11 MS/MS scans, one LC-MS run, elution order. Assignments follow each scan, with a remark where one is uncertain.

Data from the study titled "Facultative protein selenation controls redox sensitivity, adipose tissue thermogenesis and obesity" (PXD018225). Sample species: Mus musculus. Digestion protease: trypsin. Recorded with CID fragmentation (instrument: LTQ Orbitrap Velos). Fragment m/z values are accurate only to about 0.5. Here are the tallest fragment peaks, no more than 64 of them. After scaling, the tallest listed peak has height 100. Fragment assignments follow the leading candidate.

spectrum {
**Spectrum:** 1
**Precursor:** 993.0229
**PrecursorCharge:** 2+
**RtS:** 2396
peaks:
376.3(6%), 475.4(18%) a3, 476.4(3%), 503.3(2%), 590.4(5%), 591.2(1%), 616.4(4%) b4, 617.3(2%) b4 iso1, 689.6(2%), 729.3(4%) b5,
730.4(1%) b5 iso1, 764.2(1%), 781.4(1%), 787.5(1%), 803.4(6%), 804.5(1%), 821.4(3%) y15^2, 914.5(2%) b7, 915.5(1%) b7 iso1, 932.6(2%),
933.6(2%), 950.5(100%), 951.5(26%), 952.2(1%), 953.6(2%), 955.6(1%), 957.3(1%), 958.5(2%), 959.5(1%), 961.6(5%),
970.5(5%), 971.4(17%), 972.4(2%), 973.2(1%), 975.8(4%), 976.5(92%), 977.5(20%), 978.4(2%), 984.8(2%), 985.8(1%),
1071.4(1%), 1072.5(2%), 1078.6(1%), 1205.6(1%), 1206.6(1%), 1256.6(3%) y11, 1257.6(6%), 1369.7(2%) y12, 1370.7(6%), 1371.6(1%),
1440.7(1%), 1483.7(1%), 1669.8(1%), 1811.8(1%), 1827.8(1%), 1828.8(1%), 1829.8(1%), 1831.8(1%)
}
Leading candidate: [TMT6plex]-S[Formyl]SAILGQYQAYSGQVR (prob. 0.20) or [TMT6plex]-SS[Formyl]AILGQYQAYSGQVR (prob. 0.20)

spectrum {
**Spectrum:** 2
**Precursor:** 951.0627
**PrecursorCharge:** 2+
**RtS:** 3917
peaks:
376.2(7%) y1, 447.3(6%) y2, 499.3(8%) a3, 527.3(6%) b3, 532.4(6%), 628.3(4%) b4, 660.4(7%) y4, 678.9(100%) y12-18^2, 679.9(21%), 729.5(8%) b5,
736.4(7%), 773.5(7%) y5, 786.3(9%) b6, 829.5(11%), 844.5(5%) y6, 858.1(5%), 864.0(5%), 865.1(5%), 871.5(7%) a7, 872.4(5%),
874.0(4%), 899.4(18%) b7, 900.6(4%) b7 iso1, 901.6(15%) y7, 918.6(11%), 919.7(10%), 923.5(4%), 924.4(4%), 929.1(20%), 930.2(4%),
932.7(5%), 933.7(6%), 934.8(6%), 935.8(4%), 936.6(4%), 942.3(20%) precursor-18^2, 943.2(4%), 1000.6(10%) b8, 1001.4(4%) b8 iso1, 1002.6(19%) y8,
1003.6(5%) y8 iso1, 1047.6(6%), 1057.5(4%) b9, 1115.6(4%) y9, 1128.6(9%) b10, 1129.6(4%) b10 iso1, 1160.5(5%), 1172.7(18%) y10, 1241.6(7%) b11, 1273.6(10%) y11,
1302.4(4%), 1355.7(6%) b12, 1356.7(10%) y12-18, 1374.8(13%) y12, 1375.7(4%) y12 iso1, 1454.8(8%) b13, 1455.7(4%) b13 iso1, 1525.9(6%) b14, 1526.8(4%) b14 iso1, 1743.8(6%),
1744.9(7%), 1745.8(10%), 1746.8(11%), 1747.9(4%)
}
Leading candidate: [TMT6plex]-D[Dehydrated]TVTTGLTGALNVAK[TMT6plex] (prob. 0.55) or [TMT6plex]-DT[Dehydrated]VTTGLTGALNVAK[TMT6plex] (prob. 0.25) or [TMT6plex]-DTVT[Dehydrated]TGLTGALNVAK[TMT6plex] (prob. 0.05) or [TMT6plex]-DTVT[Dehydrated]TGLTGAINVAK[TMT6plex] (prob. 0.05)
Source protein: Perilipin-4 (Plin4, O88492)
Protein's organism: Mus musculus

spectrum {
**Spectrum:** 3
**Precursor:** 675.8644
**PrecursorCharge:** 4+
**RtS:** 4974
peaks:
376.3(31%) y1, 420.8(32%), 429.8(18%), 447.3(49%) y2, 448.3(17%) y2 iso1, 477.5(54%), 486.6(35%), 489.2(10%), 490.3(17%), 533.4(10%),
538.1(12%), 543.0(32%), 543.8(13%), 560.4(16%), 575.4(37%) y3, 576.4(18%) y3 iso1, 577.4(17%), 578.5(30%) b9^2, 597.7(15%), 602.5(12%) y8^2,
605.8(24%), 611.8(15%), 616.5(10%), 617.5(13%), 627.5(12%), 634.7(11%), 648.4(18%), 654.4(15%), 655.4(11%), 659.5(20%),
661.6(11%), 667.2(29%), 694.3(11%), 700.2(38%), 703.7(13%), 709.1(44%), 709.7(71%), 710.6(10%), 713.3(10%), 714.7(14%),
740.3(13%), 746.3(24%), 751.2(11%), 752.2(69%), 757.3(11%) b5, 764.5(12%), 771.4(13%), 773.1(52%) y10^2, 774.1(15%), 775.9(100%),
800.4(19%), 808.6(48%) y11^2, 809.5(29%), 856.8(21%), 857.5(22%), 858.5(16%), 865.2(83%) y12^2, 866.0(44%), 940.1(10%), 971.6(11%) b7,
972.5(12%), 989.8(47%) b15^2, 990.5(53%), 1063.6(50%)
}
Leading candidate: [TMT6plex]-VDGQQTIIAC[Nethylmaleimide]IESHQFQAK[TMT6plex] isolated at M+1 (prob. 0.85) or [TMT6plex]-VDGQQTIIAC[Nethylmaleimide]IESHQ[Deamidated]FQAK[TMT6plex] (prob. 0.10)
Mods: a TMT 6/10/11-plex tag on the N-terminus, N-ethylmaleimide on C10 and a TMT 6/10/11-plex tag on K19
Elemental formula: C113[13C]8H193N29[15N]2O36S
Bond coverage: 9 of 18
Source protein: F-actin-capping protein subunit alpha-2 (Capza2, P47754)
Protein positions: 148-166
Protein's organism: Mus musculus

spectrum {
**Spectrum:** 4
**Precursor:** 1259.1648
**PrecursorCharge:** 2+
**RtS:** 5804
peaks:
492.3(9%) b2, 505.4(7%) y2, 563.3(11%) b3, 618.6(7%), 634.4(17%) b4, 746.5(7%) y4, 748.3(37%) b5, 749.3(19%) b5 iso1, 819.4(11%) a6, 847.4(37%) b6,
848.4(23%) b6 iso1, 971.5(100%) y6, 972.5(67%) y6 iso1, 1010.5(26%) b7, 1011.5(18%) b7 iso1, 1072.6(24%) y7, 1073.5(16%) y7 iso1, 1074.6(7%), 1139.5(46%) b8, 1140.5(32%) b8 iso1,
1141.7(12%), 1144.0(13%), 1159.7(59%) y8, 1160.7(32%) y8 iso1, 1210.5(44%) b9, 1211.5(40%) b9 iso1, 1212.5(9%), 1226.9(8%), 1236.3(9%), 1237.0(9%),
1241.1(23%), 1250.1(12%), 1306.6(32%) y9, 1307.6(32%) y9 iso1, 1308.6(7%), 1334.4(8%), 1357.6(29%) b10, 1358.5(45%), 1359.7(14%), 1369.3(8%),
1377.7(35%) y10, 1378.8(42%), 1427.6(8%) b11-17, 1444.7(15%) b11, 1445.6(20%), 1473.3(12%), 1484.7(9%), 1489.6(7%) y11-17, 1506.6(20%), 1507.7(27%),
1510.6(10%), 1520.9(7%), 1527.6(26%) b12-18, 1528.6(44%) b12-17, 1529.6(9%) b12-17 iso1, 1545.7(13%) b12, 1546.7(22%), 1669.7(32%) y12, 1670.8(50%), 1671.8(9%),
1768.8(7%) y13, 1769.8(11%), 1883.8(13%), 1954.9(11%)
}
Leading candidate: [TMT6plex]-DFAANVYEAFSTPQQLEK[TMT6plex] isolated at M+1 (prob. 0.99)
Mods: a TMT 6/10/11-plex tag on the N-terminus and a TMT 6/10/11-plex tag on K18
Elemental formula: C109[13C]8H176N24[15N]2O35
Bond coverage: 13 of 17
Source protein: Peroxisomal biogenesis factor 3 (Pex3, Q9QXY9)
Protein positions: 355-372
Protein's organism: Mus musculus

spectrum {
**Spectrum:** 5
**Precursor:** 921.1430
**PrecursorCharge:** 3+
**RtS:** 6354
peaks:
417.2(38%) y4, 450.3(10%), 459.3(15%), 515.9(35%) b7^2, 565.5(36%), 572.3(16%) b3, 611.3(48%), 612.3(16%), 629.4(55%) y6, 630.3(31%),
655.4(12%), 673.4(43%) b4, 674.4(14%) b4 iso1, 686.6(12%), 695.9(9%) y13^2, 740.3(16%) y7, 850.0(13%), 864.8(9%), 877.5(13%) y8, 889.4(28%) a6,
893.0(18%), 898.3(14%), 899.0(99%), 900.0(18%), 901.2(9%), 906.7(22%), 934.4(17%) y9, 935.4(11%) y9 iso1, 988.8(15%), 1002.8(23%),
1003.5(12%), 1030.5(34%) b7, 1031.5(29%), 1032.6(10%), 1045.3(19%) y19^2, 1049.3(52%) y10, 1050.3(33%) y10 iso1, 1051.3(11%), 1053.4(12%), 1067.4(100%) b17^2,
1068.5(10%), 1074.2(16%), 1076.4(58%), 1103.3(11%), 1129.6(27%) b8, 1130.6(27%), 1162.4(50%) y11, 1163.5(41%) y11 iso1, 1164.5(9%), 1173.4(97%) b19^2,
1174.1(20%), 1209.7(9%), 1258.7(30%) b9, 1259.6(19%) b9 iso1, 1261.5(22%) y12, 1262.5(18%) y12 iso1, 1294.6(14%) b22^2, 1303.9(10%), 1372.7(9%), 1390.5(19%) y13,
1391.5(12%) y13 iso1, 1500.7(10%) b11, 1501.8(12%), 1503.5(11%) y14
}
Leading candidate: [TMT6plex]-DVQTPFLVELEVLDGHE[Dehydrated]PDGGQR (prob. 0.60) or [TMT6plex]-DVQTPFLVELEVLDGHEPD[Dehydrated]GGQR (prob. 0.15) or [TMT6plex]-DVQTPFLVELEVLD[Dehydrated]GHEPDGGQR (prob. 0.10)
Source protein: Acyl-coenzyme A thioesterase 2, mitochondrial (Acot2, Q9QYR9)
Protein positions: 138-160
Protein's organism: Mus musculus

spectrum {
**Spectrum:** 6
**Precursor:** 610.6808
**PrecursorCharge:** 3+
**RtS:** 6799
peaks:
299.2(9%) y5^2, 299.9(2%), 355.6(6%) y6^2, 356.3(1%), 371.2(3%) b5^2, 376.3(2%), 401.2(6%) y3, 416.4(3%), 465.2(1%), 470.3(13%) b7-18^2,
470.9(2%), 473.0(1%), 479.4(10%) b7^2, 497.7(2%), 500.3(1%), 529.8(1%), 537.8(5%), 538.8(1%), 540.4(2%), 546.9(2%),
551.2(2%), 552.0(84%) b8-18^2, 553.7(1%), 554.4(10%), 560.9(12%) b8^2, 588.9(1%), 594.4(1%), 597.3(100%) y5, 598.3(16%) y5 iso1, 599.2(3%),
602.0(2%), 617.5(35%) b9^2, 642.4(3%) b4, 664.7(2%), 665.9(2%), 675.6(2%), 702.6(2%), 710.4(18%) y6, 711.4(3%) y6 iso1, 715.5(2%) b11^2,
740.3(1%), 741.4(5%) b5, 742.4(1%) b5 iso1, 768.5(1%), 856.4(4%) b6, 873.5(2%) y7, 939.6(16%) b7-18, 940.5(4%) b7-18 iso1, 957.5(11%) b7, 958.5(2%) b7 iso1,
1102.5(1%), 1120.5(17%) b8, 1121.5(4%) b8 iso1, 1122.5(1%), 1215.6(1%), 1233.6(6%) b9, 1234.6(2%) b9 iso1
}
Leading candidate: [TMT6plex]-LLDAVDTYIPVPT[Formyl]R (prob. 0.85)
Mods: a TMT 6/10/11-plex tag on the N-terminus and formylation on T13
Elemental formula: C81[13C]4H137N18[15N]O25
Bond coverage: 7 of 13
Source protein: Elongation factor Tu, mitochondrial (Tufm, Q8BFR5)
Protein positions: 239-252
Protein's organism: Mus musculus

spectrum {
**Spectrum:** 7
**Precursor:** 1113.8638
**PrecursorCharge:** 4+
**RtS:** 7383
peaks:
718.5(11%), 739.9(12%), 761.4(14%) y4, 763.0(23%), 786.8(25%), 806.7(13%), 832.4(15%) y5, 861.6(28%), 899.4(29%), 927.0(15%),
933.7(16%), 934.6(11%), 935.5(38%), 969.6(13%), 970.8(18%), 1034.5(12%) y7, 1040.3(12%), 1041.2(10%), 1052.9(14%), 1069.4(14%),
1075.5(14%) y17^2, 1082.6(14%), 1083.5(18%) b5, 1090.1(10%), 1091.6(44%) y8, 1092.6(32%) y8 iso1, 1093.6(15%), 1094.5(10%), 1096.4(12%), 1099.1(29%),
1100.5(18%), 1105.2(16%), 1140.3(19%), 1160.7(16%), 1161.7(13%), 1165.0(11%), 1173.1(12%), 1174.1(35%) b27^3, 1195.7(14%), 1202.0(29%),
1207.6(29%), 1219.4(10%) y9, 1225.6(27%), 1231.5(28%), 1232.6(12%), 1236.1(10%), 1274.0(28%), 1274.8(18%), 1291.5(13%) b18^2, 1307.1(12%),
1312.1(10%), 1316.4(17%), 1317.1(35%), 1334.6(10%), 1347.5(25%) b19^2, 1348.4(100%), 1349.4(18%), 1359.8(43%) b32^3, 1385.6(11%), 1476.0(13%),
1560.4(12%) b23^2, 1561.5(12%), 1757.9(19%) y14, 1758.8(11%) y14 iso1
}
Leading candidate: [TMT6plex]-K[TMT6plex]LHM[Oxidation]VNFVEPVGLNYSMFIPTLLNQGTTAQQEK[TMT6plex] isolated at M+1 (prob. 0.60) or [TMT6plex]-K[TMT6plex]LHMVNFVEPVGLNYSM[Oxidation]FIPTLLNQGTTAQQEK[TMT6plex] isolated at M+1 (prob. 0.20) or [TMT6plex]-K[TMT6plex]LHM[Oxidation]VNFVEPVGLNYSMFIPTLLN[Deamidated]QGTTAQQEK[TMT6plex] (prob. 0.05)
Source protein: Peroxisomal acyl-coenzyme A oxidase 1 (Acox1, Q9R0H0)
Protein positions: 90-122
Protein's organism: Mus musculus

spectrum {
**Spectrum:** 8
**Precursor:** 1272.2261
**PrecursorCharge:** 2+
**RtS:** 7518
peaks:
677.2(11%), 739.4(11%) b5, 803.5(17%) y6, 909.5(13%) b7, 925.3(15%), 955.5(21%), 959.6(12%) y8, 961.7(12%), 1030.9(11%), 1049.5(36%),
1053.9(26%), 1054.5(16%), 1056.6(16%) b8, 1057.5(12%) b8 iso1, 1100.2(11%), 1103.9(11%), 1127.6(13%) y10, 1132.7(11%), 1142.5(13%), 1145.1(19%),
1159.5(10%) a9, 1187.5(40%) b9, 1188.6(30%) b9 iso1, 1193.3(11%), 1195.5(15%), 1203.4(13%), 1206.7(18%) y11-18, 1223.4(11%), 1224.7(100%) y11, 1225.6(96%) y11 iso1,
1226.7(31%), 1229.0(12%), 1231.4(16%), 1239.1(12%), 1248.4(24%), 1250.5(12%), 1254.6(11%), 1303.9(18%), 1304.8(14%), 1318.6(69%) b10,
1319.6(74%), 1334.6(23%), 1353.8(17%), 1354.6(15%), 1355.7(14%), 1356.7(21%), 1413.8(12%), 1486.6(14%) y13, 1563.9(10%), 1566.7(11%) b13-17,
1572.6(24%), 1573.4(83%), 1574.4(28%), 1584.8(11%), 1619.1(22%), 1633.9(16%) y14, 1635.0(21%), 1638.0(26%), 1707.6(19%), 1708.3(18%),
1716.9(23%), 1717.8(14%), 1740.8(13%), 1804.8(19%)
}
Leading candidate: [TMT6plex]-GPQVQGLFMMPPAGVGLGSLK[TMT6plex] isolated at M+1 (prob. 0.90)
Mods: a TMT 6/10/11-plex tag on the N-terminus and a TMT 6/10/11-plex tag on K21
Elemental formula: C110[13C]8H194N26[15N]2O29S2
Bond coverage: 8 of 20
Source protein: Vacuolar protein sorting 13D (Vps13d, B1ART2)
Protein positions: 2100-2120
Protein's organism: Mus musculus

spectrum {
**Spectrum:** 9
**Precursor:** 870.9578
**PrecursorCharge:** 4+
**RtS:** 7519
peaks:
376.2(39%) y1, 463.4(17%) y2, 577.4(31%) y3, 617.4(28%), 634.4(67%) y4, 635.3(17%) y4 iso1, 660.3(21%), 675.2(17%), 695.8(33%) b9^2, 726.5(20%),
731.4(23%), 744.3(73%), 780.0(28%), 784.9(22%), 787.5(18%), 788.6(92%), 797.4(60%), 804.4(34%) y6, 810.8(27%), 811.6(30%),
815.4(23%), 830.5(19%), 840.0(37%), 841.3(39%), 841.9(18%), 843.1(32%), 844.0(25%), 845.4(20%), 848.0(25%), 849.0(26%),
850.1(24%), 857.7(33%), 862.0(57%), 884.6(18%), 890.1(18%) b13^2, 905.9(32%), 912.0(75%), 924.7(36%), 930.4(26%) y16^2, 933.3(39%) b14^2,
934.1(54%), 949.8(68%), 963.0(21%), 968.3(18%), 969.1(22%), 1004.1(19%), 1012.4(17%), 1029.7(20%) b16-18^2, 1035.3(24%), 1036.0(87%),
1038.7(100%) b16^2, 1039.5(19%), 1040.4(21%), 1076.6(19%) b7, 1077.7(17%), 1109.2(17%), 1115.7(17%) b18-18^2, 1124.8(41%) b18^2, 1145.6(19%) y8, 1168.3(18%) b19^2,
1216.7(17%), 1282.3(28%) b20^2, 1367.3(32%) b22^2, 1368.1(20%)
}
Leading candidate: [TMT6plex]-VPVLDHWWQTETGSPITASC[Nethylmaleimide]IGLGNSK[TMT6plex] isolated at M+1 (prob. 0.60) or [TMT6plex]-VPVLDHWWQ[Deamidated]TETGSPITASC[Nethylmaleimide]IGLGNSK[TMT6plex] (prob. 0.15)

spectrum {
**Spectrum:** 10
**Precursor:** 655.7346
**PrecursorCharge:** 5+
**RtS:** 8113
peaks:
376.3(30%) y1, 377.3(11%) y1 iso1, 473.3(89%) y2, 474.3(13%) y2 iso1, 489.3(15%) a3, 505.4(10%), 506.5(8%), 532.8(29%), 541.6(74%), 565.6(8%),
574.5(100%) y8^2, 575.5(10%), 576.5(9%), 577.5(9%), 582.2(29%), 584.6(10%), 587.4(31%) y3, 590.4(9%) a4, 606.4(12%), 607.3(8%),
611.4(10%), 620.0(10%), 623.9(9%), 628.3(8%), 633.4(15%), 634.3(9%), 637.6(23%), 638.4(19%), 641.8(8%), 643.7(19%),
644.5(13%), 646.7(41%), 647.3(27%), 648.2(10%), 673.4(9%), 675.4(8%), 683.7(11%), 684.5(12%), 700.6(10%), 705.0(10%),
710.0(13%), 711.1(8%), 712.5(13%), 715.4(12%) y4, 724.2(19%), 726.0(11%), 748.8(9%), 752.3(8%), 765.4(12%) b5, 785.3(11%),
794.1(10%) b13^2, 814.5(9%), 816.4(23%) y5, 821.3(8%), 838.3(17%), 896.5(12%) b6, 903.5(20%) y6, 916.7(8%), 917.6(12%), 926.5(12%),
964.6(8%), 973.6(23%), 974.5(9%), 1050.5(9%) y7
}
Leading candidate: [TMT6plex]-SLSTFMNAMTASDYTIYPFSTQNPK[TMT6plex] isolated at M+1 (prob. 0.85) or [TMT6plex]-SLSTFMN[Deamidated]AMTASDYTIYPFSTQNPK[TMT6plex] (prob. 0.05)
Mods: a TMT 6/10/11-plex tag on the N-terminus and a TMT 6/10/11-plex tag on K25
Elemental formula: C141[13C]8H227N31[15N]2O45S2
Bond coverage: 11 of 24
Source protein: Presequence protease, mitochondrial (Pitrm1, Q8K411)
Protein positions: 130-154
Protein's organism: Mus musculus

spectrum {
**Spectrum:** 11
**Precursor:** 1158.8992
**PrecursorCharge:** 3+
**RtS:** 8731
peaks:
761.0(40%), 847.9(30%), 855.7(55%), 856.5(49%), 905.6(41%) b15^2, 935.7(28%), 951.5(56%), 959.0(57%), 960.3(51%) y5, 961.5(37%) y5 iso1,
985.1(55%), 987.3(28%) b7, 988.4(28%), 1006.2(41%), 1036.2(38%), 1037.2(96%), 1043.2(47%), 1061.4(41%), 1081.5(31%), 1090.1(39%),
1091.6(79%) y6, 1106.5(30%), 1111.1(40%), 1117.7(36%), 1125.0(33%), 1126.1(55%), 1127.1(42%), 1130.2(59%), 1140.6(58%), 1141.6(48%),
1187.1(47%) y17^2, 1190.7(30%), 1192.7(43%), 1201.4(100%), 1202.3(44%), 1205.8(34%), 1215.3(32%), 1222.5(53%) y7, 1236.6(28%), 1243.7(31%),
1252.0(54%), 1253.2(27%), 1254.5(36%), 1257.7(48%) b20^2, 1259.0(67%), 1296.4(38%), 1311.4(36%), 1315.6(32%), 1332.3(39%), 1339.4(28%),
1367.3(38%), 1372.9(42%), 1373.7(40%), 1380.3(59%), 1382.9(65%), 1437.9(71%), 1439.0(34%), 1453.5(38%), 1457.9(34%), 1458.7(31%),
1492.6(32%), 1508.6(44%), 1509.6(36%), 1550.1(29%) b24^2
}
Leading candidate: [TMT6plex]-DEAVMLVNHQATGDVC[Nethylmaleimide]TLMMC[Nethylmaleimide]LQDK[TMT6plex] isolated at M+1 (prob. 0.30) or [TMT6plex]-DEAVMLVN[Deamidated]HQATGDVC[Nethylmaleimide]TLMMC[Nethylmaleimide]LQDK[TMT6plex] (prob. 0.10) or [TMT6plex]-DEAVMLVNHQ[Deamidated]ATGDVC[Nethylmaleimide]TLMMC[Nethylmaleimide]LQDK[TMT6plex] (prob. 0.05)